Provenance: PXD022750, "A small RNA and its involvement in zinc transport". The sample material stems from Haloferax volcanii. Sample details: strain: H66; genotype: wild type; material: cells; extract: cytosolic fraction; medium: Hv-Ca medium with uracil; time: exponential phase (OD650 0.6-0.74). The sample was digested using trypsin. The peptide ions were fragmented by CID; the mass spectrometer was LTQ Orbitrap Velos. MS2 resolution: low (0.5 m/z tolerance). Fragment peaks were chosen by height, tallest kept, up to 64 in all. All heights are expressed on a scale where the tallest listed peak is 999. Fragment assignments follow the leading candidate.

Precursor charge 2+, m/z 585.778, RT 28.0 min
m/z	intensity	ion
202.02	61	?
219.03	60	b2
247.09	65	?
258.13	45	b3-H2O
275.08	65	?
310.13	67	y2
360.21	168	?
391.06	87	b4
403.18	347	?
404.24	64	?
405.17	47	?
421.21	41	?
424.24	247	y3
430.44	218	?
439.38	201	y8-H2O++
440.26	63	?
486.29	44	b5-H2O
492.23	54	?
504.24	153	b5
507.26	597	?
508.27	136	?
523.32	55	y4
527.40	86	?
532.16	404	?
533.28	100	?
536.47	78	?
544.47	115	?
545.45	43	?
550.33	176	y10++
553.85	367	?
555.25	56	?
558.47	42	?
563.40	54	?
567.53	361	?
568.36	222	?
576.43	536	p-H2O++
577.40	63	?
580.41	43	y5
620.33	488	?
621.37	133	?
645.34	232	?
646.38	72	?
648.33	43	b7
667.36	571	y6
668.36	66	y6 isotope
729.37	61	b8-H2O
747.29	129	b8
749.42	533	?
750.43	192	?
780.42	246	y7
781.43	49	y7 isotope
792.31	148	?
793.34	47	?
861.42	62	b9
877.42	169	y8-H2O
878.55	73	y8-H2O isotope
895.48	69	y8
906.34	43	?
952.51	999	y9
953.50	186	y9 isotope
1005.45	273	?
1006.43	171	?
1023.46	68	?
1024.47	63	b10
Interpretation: AM(+15.99)GDLSGVNYK
Chance of being right: 99%
Molecular formula: C49H79N13O18S; Calculated mass: 1169.5387 Da; Share of listed intensity explained: 42%; Backbone bonds with an ion: 10 of 10; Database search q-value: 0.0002